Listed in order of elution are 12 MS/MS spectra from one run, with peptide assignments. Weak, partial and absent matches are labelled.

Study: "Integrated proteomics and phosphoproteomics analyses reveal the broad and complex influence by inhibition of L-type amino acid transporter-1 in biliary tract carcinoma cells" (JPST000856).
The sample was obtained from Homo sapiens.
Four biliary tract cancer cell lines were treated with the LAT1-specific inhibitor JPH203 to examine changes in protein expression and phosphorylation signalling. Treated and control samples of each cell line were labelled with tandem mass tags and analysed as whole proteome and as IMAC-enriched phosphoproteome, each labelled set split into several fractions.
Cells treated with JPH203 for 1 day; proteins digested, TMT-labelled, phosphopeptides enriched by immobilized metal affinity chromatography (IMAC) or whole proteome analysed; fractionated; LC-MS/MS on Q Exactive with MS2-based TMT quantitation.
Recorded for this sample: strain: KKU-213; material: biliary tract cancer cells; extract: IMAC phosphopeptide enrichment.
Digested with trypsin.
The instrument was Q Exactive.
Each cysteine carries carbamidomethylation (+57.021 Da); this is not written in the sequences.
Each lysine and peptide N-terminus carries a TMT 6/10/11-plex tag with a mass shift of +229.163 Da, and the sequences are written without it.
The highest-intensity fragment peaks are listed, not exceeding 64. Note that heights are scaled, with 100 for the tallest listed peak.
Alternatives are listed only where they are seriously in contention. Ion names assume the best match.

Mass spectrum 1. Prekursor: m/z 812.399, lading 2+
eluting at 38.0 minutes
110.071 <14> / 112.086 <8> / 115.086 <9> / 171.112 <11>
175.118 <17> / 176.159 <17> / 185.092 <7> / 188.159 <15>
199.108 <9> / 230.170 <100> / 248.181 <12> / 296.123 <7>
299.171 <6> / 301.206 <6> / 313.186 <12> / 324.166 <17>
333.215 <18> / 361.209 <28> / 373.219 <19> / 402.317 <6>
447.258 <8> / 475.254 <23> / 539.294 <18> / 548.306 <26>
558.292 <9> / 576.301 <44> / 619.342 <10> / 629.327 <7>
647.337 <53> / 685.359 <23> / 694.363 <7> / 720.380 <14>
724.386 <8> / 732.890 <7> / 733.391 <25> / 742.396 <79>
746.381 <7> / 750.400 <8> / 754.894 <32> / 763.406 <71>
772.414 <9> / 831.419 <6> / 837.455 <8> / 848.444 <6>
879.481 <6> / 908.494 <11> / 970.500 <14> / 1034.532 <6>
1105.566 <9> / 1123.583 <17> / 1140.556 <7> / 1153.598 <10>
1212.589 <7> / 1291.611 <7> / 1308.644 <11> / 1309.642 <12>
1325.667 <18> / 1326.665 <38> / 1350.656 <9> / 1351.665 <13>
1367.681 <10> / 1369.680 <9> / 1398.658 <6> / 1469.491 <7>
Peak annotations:
175.118 y1 +R
373.219 y3 +PT
361.209 b1 +M
475.254 b2 +N
576.301 b3 +T
647.337 b4 +A
831.419 b6 +PS
539.294 y5-H3PO4
879.481 y8-H3PO4
558.292 b3-H2O
629.327 b4-H2O
970.500 b7-NH3
1153.598 b9-H3PO4
333.215 a1
447.258 a2
548.306 a3
619.342 a4
763.406 p-H3PO4 2+
112.086 imm R-NH3
230.170 cleaved tag
Candidate: MNTAPSRPS[+79.9663]PTR
How sure: 98%
Chemical formula: C61[13C]4H112N20[15N]O23PS
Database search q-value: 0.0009

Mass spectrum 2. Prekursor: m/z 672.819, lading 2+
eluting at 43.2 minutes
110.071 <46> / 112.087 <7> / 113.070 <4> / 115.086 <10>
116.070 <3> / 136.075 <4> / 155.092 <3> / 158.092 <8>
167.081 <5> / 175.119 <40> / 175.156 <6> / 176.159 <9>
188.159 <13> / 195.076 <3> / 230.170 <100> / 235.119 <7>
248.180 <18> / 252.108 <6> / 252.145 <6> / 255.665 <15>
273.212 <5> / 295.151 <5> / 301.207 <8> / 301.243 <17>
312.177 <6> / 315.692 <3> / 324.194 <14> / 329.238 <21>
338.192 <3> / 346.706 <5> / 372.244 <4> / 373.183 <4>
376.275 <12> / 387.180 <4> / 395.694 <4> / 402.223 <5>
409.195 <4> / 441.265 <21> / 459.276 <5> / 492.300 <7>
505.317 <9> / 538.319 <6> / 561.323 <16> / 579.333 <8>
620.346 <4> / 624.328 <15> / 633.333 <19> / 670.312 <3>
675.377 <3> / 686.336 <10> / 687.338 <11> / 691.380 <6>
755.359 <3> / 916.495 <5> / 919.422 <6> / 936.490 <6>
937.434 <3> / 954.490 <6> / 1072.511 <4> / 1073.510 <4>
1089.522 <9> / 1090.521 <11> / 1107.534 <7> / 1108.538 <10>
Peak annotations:
175.119 y1 +R
312.177 y2 +H
686.336 y5 +PYN
329.238 b1 +V
492.300 b2 +Y
919.422 b5 +S[+79.9663]PY
158.092 y1-NH3
409.195 y3-NH3
755.359 y6-H3PO4
561.323 b3-H3PO4
301.243 a1
110.071 imm H
112.087 imm R-NH3
136.075 imm Y
230.170 cleaved tag
Candidate: VYS[+79.9663]PYNHR
How sure: 85%
Other contenders: VYSPY[+79.9663]NHR (10%)
Chemical formula: C55[13C]4H87N15[15N]O18P

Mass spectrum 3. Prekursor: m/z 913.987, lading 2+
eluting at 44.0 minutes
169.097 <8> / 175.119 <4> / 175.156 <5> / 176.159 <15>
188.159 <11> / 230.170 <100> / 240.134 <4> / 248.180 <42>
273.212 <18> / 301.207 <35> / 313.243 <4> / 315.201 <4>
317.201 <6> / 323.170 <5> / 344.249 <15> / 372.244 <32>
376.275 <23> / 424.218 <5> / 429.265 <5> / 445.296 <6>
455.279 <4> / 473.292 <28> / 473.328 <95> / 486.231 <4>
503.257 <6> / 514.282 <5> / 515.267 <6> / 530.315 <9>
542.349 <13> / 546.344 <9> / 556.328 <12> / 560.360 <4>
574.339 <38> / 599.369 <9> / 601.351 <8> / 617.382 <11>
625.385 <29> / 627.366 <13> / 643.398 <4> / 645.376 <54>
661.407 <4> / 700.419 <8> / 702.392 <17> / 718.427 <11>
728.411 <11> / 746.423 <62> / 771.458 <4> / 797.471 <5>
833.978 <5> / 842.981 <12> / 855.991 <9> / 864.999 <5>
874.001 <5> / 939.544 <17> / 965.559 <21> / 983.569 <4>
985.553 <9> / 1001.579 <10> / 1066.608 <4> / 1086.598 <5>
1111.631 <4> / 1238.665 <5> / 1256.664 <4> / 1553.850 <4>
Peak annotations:
376.275 y1 +K
473.328 y2 +P
301.207 b1 +A
372.244 b2 +A
473.292 b3 +T
574.339 b4 +T
645.376 b5 +A
746.423 b6 +T
985.553 b9 +PAA
1086.598 b10 +T
542.349 y3-H3PO4
643.398 y4-H3PO4
983.569 y8-H3PO4
455.279 b3-H2O
556.328 b4-H2O
627.366 b5-H2O
728.411 b6-H2O
1256.664 b12-H3PO4
273.212 a1
344.249 a2
445.296 a3
546.344 a4
617.382 a5
718.427 a6
864.999 p-H3PO4 2+
169.097 internal PA
240.134 internal PAA
230.170 cleaved tag
Candidate: AATTATPAATTS[+79.9663]PK
How sure: 65%
Other contenders: AATTATPAATT[+79.9663]SPK (20%); AATTATPAAT[+79.9663]TSPK (10%)

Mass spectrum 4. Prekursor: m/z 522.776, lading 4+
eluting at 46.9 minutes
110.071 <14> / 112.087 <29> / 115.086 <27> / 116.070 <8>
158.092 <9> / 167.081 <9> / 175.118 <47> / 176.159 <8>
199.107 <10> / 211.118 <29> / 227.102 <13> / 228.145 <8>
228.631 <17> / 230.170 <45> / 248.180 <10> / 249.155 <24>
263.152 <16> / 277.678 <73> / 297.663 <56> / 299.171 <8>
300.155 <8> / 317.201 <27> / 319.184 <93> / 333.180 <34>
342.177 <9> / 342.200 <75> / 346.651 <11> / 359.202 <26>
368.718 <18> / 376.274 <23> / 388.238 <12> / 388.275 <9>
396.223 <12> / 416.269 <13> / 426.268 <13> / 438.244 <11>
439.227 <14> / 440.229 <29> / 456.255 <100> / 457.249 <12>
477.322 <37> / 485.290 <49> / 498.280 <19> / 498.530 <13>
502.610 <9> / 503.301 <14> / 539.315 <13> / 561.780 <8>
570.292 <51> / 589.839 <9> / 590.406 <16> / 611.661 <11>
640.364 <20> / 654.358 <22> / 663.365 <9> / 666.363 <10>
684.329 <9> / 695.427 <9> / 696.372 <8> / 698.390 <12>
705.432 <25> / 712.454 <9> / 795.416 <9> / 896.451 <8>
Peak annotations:
175.118 y1 +R
359.202 y3 +PS
456.255 y4 +P
228.631 y4 2+
342.200 y6 2+ +AR
457.249 y8 2+ +TE
570.292 y10 2+ +PE
502.610 y13 3+ +PLR
317.201 b1 +S
416.269 b2 +V
158.092 y1-NH3
342.177 y3-NH3
438.244 y4-H2O
439.227 y4-NH3
666.363 y6-NH3
795.416 y7-NH3
896.451 y8-NH3
561.780 y10-NH3 2+
696.372 y12-NH3 2+
485.290 b3-H3PO4
695.427 b5-H3PO4
426.268 b6-H3PO4 2+
539.315 b8-H3PO4 2+
589.839 b9-H3PO4 2+
654.358 b10-H3PO4 2+
388.275 a2
498.280 p-H3PO4 4+
199.107 internal PE-CO
227.102 internal PE
228.145 internal AR
684.329 internal PETEAR
112.087 imm R-NH3
230.170 cleaved tag
498.530 p-H3PO4 4+ M+1
Candidate: SVS[+79.9663]PLRPETEARPPSR
How sure: 99%
Chemical formula: C83[13C]4H148N26[15N]O30P
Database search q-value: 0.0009

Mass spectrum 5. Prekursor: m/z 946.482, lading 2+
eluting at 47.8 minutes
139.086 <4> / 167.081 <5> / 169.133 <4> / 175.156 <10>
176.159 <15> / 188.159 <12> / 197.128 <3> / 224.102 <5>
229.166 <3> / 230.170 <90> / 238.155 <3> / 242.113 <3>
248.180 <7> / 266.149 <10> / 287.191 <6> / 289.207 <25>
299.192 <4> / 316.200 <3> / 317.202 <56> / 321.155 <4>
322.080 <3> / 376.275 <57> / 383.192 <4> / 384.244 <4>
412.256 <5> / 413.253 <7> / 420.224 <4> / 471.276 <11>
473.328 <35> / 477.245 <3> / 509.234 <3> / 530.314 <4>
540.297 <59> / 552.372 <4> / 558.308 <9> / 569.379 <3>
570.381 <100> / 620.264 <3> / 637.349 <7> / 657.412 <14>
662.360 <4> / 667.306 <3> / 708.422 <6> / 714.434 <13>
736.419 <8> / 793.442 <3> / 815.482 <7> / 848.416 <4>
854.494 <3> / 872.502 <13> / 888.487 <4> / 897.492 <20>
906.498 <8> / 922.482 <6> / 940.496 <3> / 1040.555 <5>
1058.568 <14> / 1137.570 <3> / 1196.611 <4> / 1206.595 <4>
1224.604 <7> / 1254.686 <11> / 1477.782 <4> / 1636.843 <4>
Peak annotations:
376.275 y1 +K
473.328 y2 +P
570.381 y3 +P
657.412 y4 +S
714.434 y5 +G
815.482 y6 +T
872.502 y7 +G
1058.568 y9 +GE
1254.686 y11 +PV
317.202 b1 +S
471.276 b3 +PG
552.372 y3-H2O
854.494 y7-H2O
1040.555 y9-H2O
662.360 y12-H3PO4 2+
1477.782 y14-H3PO4
540.297 b4-H3PO4
620.264 b4-H2O
637.349 b5-H3PO4
736.419 b6-H3PO4
793.442 b7-H3PO4
922.482 b8-H3PO4
1137.570 b11-H3PO4
1224.604 b12-H3PO4
289.207 a1
897.492 p-H3PO4 2+
169.133 internal PV-CO
197.128 internal PV
224.102 internal GSP-H2O
242.113 internal GSP
322.080 internal PGS[+79.9663]
383.192 internal PVGE
230.170 cleaved tag
Candidate: SPGS[+79.9663]PVGEGTGSPPK
How sure: 99%
Chemical formula: C73[13C]8H133N18[15N]2O29P

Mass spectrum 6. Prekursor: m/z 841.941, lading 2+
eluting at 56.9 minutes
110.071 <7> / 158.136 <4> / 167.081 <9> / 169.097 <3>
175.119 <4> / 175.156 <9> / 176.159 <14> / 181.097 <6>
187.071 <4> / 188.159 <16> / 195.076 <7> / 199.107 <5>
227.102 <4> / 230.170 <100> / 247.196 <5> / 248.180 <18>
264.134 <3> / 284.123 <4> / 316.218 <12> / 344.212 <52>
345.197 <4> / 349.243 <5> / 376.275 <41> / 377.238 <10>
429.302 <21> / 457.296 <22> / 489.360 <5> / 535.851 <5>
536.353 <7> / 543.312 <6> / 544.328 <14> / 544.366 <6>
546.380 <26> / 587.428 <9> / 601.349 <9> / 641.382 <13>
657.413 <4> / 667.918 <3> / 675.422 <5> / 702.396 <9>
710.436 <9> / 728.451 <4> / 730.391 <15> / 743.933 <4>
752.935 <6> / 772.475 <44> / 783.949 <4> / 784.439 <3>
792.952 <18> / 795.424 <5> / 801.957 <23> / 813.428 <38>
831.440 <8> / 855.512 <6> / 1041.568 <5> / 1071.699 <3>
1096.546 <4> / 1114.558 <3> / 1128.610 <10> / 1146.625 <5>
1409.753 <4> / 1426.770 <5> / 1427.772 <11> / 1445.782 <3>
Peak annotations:
376.275 y1 +K
489.360 y2 +I
546.380 y3 +G
675.422 y4 +E
772.475 y5 +P
344.212 b1 +N
457.296 b2 +I
544.328 b3 +S
601.349 b4 +G
730.391 b5 +E
657.413 y4-H2O
855.512 y6-H3PO4
1041.568 y8-H3PO4
1128.610 y9-H3PO4
813.428 b6-H3PO4
1096.546 b9-H3PO4
316.218 a1
429.302 a2
702.396 a5
792.952 p-H3PO4 2+
187.071 internal GE
199.107 internal PE-CO
227.102 internal PE
284.123 internal PEG
230.170 cleaved tag
Candidate: NISGET[+79.9663]PEGIK
How sure: 99%
Chemical formula: C64[13C]8H122N15[15N]2O26P
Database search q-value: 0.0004

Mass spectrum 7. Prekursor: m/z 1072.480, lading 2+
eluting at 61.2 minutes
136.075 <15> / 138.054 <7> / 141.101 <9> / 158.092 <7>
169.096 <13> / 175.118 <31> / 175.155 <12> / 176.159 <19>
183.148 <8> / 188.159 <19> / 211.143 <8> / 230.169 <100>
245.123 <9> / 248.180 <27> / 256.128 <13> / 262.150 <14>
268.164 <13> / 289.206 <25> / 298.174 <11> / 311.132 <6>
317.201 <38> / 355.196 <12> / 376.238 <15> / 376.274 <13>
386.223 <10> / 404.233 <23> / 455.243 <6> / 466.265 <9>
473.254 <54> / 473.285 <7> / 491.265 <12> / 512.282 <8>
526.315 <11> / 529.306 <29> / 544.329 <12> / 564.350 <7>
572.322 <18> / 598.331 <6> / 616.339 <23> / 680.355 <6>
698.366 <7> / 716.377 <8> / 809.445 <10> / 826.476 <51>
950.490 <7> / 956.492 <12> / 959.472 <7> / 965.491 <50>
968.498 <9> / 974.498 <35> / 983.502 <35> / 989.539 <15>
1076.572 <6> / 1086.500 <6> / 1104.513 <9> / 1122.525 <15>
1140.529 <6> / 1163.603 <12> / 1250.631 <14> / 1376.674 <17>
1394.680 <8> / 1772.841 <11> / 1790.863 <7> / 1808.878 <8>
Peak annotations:
175.118 y1 +R
262.150 y2 +S
529.306 y5 +PAV
616.339 y6 +S
826.476 y8 +PI
989.539 y9 +Y
1076.572 y10 +S
1163.603 y11 +S
1250.631 y12 +S
317.201 b1 +S
404.233 b2 +S
158.092 y1-NH3
245.123 y2-NH3
512.282 y5-NH3
598.331 y6-H2O
809.445 y8-NH3
1376.674 y14-H3PO4
386.223 b2-H2O
473.254 b3-H3PO4
572.322 b4-H3PO4
289.206 a1
376.238 a2
141.101 internal PA-CO
169.096 internal PA
183.148 internal PI-CO
211.143 internal PI
256.128 internal SPA
268.164 internal PAV
298.174 internal PIS
355.196 internal SPAV
466.265 internal PISPA
136.075 imm Y
230.169 cleaved tag
Candidate: SSS[+79.9663]VGS[+79.9663]SSSYPISPAVSR
How sure: 50%
Other contenders: SSS[+79.9663]VGSS[+79.9663]SSYPISPAVSR (35%); SSSVGS[+79.9663]S[+79.9663]SSYPISPAVSR (10%)

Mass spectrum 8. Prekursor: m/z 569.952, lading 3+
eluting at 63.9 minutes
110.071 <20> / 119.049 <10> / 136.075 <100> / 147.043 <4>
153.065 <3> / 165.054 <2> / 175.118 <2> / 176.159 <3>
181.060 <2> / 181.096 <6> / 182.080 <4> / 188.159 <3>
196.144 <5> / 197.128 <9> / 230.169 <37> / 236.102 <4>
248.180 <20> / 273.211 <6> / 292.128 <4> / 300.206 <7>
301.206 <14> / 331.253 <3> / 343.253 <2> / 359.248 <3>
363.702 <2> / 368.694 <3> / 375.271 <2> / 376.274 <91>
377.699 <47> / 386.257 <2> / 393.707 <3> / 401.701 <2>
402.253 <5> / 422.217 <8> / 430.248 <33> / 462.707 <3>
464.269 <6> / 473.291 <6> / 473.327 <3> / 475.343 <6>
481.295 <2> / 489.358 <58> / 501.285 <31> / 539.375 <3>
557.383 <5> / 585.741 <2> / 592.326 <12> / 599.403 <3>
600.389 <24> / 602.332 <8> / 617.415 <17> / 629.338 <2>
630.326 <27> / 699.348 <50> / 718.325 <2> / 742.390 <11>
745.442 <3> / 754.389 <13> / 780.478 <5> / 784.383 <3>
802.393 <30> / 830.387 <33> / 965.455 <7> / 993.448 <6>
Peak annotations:
376.274 y1 +K
489.358 y2 +I
617.415 y3 +Q
780.478 y4 +Y
301.206 b1 +A
430.248 b2 +E
501.285 b3 +A
630.326 b4 +E
359.248 y1-NH3
599.403 y3-H2O
600.389 y3-NH3
699.348 b5-H3PO4
830.387 b6-H3PO4
993.448 b7-H3PO4
273.211 a1
402.253 a2
473.291 a3
602.332 a4
292.128 internal YQ
136.075 imm Y
230.169 cleaved tag
Candidate: AEAES[+79.9663]MYQIK
How sure: 99%
Chemical formula: C66[13C]8H121N14[15N]2O25PS
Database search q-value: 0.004

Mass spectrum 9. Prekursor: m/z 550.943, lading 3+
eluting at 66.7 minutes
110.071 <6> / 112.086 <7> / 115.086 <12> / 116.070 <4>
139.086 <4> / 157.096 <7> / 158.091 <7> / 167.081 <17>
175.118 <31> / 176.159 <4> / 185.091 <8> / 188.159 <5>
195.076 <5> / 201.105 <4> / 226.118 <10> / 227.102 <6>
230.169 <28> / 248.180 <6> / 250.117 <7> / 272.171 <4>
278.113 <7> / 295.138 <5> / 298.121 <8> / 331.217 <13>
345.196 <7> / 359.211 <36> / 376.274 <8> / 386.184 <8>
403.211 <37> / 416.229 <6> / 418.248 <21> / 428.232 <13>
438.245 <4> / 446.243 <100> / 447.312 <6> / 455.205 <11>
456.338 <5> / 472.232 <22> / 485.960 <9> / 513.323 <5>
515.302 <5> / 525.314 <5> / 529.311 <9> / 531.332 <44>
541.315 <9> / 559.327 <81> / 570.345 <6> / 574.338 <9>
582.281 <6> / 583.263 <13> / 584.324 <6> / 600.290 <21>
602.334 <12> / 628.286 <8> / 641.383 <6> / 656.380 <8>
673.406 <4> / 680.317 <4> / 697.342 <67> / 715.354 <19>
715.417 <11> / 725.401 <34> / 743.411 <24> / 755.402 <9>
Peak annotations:
175.118 y1 +R
403.211 y3 +PM
359.211 b1 +E
446.243 b2 +S
559.327 b3 +I
656.380 b4 +P
743.411 b5 +S
158.091 y1-NH3
386.184 y3-NH3
472.232 y4-H3PO4
600.290 y5-H3PO4
697.342 y6-H3PO4
428.232 b2-H2O
541.315 b3-H2O
725.401 b5-H2O
331.217 a1
418.248 a2
531.332 a3
715.417 a5
157.096 internal PS-CO
167.081 internal PS-H2O
185.091 internal PS
226.118 internal PQ
112.086 imm R-NH3
230.169 cleaved tag
Candidate: ESIPSLPQS[+79.9663]PMR
How sure: 98%
Chemical formula: C65[13C]4H117N17[15N]O24PS
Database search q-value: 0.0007

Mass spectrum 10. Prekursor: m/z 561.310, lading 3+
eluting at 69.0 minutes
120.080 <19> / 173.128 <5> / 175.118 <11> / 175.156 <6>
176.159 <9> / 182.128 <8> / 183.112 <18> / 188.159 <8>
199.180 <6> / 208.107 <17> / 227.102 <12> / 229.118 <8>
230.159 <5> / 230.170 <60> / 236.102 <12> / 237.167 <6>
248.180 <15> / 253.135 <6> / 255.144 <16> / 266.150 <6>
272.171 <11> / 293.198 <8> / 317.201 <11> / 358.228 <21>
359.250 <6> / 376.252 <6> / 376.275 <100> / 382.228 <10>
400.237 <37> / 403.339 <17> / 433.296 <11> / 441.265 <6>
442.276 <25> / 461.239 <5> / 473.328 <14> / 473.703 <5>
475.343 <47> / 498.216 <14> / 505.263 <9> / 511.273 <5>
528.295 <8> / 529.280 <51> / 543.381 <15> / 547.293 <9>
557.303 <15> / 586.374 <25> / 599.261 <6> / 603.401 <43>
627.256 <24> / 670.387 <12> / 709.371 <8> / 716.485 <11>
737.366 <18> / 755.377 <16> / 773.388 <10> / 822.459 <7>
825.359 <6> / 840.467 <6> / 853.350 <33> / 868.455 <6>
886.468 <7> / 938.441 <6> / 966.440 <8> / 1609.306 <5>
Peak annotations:
376.275 y1 +K
475.343 y2 +V
603.401 y3 +Q
716.485 y4 +I
317.201 b1 +S
498.216 b2 +T[+79.9663]
627.256 b3 +E
853.350 b5 +PE
966.440 b6 +L
359.250 y1-NH3
586.374 y3-NH3
400.237 b2-H3PO4
529.280 b3-H3PO4
755.377 b5-H3PO4
868.455 b6-H3PO4
599.261 a3
825.359 a5
938.441 a6
227.102 internal EP
230.170 cleaved tag
Candidate: ST[+79.9663]EPELIQVK
How sure: 95%
Chemical formula: C66[13C]8H127N14[15N]2O25P
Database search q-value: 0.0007

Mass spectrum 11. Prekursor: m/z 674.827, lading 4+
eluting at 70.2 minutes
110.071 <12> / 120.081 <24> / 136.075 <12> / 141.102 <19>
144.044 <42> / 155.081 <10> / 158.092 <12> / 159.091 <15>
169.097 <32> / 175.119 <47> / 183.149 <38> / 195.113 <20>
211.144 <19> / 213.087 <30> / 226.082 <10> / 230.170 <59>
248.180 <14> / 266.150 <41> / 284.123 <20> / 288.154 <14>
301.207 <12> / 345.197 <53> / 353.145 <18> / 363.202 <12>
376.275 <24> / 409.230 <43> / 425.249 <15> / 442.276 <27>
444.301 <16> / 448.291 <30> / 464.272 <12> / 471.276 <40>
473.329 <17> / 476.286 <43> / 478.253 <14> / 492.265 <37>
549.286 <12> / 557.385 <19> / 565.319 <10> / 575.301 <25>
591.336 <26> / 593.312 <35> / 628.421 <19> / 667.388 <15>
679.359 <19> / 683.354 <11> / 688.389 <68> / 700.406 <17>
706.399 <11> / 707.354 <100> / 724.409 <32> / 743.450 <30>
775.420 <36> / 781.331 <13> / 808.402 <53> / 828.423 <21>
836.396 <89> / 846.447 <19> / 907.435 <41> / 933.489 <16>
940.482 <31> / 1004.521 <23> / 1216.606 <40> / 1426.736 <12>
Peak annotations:
175.119 y1 +R
409.230 y3 +PH
345.197 b1 +D
492.265 b2 +F
593.312 b3 +T
707.354 b4 +N
836.396 b5 +E
907.435 b6 +A
158.092 y1-NH3
478.253 y4-H3PO4
591.336 y5-H3PO4
688.389 y6-H3PO4
775.420 y7-H3PO4
933.489 y9-H3PO4
1004.521 y10-H3PO4
1216.606 y12-H3PO4
1426.736 y14-H3PO4
575.301 b3-H2O
464.272 a2
565.319 a3
679.359 a4
808.402 a5
141.102 internal AP-CO
169.097 internal AP
183.149 internal PL-CO
195.113 internal PP
211.144 internal PL
213.087 internal PD
266.150 internal APP
284.123 internal PDA
363.202 internal PPAP
476.286 internal PPAPL
110.071 imm H
120.081 imm F
230.170 cleaved tag
Candidate: DFTNEAPPAPLPDASASPLS[+79.9663]PHR
How sure: 99%
Chemical formula: C113[13C]4H180N30[15N]O40P

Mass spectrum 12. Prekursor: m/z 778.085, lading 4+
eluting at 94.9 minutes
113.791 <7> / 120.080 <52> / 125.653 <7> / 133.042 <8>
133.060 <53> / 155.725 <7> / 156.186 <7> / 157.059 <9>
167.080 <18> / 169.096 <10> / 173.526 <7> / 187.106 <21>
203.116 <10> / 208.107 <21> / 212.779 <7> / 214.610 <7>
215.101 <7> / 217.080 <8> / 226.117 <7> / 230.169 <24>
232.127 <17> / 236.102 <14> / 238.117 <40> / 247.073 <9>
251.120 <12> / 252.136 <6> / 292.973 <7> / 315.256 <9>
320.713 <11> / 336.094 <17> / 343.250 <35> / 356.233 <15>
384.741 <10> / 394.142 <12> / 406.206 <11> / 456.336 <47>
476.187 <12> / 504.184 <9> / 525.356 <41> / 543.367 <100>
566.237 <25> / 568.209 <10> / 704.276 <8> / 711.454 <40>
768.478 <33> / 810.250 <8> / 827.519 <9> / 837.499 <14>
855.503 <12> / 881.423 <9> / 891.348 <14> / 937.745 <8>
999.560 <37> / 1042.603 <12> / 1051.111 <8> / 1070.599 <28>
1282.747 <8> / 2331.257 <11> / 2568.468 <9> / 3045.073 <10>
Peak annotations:
133.060 y1 +N
232.127 y2 +V
343.250 b1 +L
456.336 b2 +L
543.367 b3 +S
711.454 b5 +PA
768.478 b6 +G
855.503 b7 +S
999.560 b9 +SG
1070.599 b10 +A
215.101 y2-NH3
525.356 b3-H2O
837.499 b7-H2O
315.256 a1
827.519 a7
1042.603 a10
169.096 internal PA
217.080 internal SE
226.117 internal PAG
247.073 internal MD
336.094 internal PAS[+79.9663]
394.142 internal FMD
504.184 internal PAS[+79.9663]PA
120.080 imm F
133.042 imm C(cam)
230.169 cleaved tag
Candidate: LLSPAGSSGAPAS[+79.9663]PACSS[+79.9663]PPSSEFMDVN
How sure: 30%
Other contenders: LLSPAGSSGAPAS[+79.9663]PACSSPPS[+79.9663]SEFMDVN (15%); LLSPAGSSGAPAS[+79.9663]PACSSPPSS[+79.9663]EFMDVN (10%); LLSPAGSSGAPASPACSS[+79.9663]PPS[+79.9663]SEFMDVN (5%); another sequence or form (40%)